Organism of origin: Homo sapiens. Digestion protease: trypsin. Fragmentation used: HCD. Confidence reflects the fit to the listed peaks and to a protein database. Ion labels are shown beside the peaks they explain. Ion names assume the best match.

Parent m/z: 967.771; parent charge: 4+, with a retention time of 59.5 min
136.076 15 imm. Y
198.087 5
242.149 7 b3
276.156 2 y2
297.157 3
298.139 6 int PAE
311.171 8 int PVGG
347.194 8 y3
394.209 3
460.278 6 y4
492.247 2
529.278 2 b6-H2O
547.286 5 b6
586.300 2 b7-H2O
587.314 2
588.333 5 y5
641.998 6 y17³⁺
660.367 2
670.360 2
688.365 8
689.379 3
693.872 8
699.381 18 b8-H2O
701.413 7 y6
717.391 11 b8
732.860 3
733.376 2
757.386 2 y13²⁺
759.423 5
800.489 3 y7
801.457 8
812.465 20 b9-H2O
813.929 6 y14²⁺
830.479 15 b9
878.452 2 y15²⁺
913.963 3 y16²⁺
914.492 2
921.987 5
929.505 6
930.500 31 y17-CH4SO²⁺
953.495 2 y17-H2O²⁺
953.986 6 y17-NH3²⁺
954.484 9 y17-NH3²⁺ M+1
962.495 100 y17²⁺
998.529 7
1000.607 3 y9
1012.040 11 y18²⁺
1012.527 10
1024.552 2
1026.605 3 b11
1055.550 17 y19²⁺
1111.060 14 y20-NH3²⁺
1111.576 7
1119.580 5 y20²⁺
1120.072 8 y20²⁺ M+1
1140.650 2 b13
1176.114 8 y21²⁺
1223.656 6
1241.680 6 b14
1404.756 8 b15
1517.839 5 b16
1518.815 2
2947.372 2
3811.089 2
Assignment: ALGTGFGIIPVGGTYLIQSVPAELNM[Oxidation]DHTVVLQLAEK, 0.99
Calculated mass: 3867.0492 Da
Explained intensity: 79%
Bonds covered: 24 of 36
Protein: Vacuolar-sorting protein SNF8 (SNF8, Q96H20)
Location: 153-189
Protein's organism: Homo sapiens
Precursor neutral mass: 3867.055 Da
Stretches of unproven order: A1-G3, T4-F6, G7-I8, P10-V11, N25-H28, T29-V30, E36-K37